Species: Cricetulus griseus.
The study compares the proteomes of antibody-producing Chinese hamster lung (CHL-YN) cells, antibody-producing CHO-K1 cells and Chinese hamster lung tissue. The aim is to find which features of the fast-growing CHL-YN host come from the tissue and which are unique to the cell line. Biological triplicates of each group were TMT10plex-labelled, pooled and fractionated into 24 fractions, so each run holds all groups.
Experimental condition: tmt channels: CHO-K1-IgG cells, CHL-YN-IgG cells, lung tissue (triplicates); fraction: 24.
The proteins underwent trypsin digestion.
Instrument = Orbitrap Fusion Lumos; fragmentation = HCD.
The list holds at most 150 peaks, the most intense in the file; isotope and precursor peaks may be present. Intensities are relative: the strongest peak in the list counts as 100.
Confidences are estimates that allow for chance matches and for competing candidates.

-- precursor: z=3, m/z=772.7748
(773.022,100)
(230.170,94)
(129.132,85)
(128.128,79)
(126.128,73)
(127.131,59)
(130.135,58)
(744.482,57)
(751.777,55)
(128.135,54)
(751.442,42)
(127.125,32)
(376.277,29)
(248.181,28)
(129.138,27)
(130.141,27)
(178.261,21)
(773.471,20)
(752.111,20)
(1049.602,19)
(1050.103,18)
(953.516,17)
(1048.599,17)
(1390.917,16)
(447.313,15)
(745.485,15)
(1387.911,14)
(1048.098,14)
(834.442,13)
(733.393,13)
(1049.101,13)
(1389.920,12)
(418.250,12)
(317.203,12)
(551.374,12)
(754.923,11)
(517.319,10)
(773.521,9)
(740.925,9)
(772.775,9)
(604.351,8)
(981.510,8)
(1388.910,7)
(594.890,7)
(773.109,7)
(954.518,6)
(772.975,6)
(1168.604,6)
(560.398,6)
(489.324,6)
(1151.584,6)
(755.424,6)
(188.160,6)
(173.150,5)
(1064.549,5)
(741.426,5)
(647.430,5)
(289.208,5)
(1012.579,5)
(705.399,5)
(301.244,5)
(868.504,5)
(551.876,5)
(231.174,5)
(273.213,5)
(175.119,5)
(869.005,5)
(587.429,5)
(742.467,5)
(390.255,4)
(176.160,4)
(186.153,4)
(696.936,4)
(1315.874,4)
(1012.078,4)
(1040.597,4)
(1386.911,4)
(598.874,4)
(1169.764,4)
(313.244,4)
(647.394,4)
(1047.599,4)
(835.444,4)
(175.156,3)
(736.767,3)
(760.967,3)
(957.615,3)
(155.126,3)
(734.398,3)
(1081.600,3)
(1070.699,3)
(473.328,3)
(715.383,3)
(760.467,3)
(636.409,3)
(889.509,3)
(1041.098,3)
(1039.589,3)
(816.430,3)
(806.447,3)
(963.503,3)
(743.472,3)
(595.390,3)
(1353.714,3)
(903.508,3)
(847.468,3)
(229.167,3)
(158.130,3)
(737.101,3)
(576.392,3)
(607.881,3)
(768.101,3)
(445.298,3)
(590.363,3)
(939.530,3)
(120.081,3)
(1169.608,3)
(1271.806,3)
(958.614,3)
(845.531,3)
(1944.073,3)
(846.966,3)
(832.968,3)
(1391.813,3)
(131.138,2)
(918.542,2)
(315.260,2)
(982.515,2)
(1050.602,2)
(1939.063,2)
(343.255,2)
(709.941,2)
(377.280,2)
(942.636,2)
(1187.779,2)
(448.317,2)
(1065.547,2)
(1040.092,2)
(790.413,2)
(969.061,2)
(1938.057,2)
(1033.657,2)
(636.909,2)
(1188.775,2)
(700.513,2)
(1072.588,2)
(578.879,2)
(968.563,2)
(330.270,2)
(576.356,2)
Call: (+229.16)-STVSETFM(+15.99)SK(+229.16)PSIAK(+229.16)
Confidence in the match: 0.99
Calculated mass: 2315.3015 Da | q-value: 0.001 | Observed mass: 2315.303 Da | Order not fixed by the main ion series: none
Peaks accounted for:
ion	m/z
immonium F	120.081
reporter	126.128
reporter	127.125
reporter	127.131
reporter	128.128
reporter	128.135
reporter	129.132
reporter	129.138
reporter	130.135
reporter	130.141
reporter	131.138
cleaved tag	230.170
cleaved tag isotope	231.174
a1	289.208
b1	317.203
y1	376.277
y1 isotope	377.280
a2	390.255
b2	418.250
y2	447.313
y2 isotope	448.317
a3	489.324
b3	517.319
y6^2	551.374
y6^2 isotope	551.876
y3	560.398
a4	576.356
y7^2	594.890
y7^2 isotope	595.390
b4	604.351
y4	647.430
a5	705.399
b5-18	715.383
b5	733.393
b5 isotope	734.398
y5	744.482
y5 isotope	745.485
precursor-64^3	751.442
precursor-64^3 isotope	751.777
precursor-64^3 2nd isotope	752.111
precursor^3	772.775
precursor^3 isotope	773.109
a6	806.447
b6-18	816.430
b6	834.442
b6 isotope	835.444
a7	953.516
a7 isotope	954.518
b7-18	963.503
b7	981.510
b7 isotope	982.515
b8-64	1064.549
b8-64 isotope	1065.547
b9-64	1151.584
y8-64	1271.806